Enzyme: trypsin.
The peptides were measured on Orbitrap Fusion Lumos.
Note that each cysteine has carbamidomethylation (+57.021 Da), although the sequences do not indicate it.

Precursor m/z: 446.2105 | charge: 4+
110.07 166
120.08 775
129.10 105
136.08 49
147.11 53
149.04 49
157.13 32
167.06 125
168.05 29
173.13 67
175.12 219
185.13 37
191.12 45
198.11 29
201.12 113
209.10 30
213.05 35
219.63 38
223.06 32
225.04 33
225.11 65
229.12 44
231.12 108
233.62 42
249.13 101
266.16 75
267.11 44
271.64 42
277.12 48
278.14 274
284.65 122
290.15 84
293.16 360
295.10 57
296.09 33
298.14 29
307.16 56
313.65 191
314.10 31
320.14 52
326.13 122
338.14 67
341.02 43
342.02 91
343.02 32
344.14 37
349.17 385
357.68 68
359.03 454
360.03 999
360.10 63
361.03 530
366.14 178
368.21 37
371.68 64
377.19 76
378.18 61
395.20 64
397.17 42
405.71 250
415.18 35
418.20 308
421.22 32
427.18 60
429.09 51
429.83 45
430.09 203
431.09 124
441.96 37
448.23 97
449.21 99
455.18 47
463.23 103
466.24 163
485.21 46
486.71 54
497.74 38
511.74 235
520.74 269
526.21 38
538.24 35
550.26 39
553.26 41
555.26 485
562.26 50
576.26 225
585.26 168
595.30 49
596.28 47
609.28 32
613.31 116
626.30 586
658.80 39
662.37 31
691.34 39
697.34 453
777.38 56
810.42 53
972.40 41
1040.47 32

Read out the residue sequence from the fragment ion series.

A neutral mass of 1780.813 Da follows from the precursor at m/z 446.2105 with charge 4+.

y series, read from the C-terminus, beginning at water plus a proton (19.018):
y1 175.12: +156.10 = R
y2 290.15: +115.03 = D
y3 418.20: +128.05 = Q
y4 555.26: +137.06 = H
y5 626.30: +71.04 = A
y6 697.34: +71.04 = A
y7 810.42: +113.08 = L/I
y9 1040.47: +230.05 = possibly D + D
MH+ exceeds the last y ion by 741.35, corresponding to an unread stretch

Here is the b series, read from the N-terminus and starting from a proton (1.007):
b2 266.16: +265.15 = tentatively H + K, order unknown
b3 395.20: +129.04 = E
b4 466.24: +71.04 = A
b5 613.31: +147.07 = F
b? 972.40: +359.09 = an unread stretch

Given the precursor mass, the b ion at 613.31 and the y ion at 1040.47 break bonds that are 129.05 apart: E

From these steps alone: [265.15 Da]EAFE[230.05 Da]LAAHQDR. Mass does not tell L from I, so L stands for either.

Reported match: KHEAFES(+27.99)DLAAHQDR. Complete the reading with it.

KH weighs 265.154, for the gap of 265.15.
S(+27.99)D weighs 230.054, for the gap of 230.05.
The peptide's calculated mass is 1780.813 Da.

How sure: good, 90%
Annotation: y(1) (175.12) | y(2) (290.15) | y(3) (418.20) | y(4) (555.26) | y(4)(2+) (278.14) | y(5) (626.30) | y(5)(2+) (313.65) | y(6) (697.34) | y(6)(2+) (349.17) | y(7) (810.42) | y(7)(2+) (405.71) | y(8)(2+) (463.23) | y(9) (1040.47) | y(9)(2+) (520.74) | y(10)(2+) (585.26) | y(11)(2+) (658.80) | b(2) (266.16) | b(3) (395.20) | b(3)(2+) (198.11) | b(4) (466.24) | b(4)(2+) (233.62) | b(5) (613.31) | b(5)(2+) (307.16) | b(6)(2+) (371.68) | b(8) (972.40) | b(8)(2+) (486.71) | y(4)-NH3 (538.24) | y(5)-NH3 (609.28) | y(9)-H2O(2+) (511.74) | y(10)-H2O(2+) (576.26) | b(3)-H2O (377.19) | b(3)-NH3 (378.18) | b(4)-H2O (448.23) | b(4)-NH3 (449.21) | b(4)-NH3(2+) (225.11) | b(5)-H2O (595.30) | b(5)-NH3 (596.28) | prec-NH3(4+) (441.96) | internal-LA-CO (157.13) | internal-LA (185.13) | internal-DL-CO (201.12) | internal-AH (209.10) | internal-DL (229.12) | internal-HE (267.11) | internal-FE (277.12) | internal-HEA-H2O (320.14) | internal-S(+27.99)DL-H2O (326.13) | internal-HEA (338.14) | internal-S(+27.99)DL (344.14) | internal-ES(+27.99)D (360.10) | internal-S(+27.99)DLA (415.18) | internal-HEAF (485.21) | Imm-H (110.07) | Imm-F (120.08)